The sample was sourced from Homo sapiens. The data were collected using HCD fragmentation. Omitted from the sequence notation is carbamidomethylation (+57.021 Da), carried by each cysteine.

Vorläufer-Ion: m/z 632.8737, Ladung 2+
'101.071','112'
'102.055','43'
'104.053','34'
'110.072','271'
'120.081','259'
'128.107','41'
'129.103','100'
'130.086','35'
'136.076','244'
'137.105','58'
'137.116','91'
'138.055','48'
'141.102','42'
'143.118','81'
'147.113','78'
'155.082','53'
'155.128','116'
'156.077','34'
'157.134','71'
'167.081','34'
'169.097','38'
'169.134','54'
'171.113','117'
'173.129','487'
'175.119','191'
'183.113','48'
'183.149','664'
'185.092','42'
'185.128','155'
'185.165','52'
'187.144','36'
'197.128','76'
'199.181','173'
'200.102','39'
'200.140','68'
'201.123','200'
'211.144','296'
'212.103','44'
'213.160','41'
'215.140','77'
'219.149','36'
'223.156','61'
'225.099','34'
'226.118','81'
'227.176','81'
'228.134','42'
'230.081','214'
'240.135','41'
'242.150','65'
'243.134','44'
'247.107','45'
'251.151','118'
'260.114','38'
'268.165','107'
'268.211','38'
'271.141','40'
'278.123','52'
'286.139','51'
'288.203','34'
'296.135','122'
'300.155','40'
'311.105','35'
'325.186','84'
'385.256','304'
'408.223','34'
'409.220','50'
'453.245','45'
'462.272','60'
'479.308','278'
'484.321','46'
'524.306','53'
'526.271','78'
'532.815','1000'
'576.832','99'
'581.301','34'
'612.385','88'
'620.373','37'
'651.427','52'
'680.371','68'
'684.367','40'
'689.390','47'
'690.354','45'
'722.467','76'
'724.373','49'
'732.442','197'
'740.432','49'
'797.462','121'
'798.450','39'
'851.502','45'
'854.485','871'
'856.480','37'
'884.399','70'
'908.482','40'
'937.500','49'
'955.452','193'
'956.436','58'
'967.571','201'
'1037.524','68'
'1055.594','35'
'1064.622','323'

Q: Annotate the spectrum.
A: y10²⁺ 532.82; y8 854.49; a2 173.13; y10 1064.62; y3 385.26; y9 967.57; b2 201.12; y1 175.12; y7 797.46; Imm-Q 101.07; int PLG 268.17; y5 612.39; int QVP 325.19; y10-NH3²⁺ 524.31; b2-H2O 183.11; y4 484.32; int QQVP 453.25; int LGG 228.13; int PLGGQQ 581.30; y2 288.20

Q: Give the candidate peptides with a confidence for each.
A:
  TVPLGGQQVPLR [99%]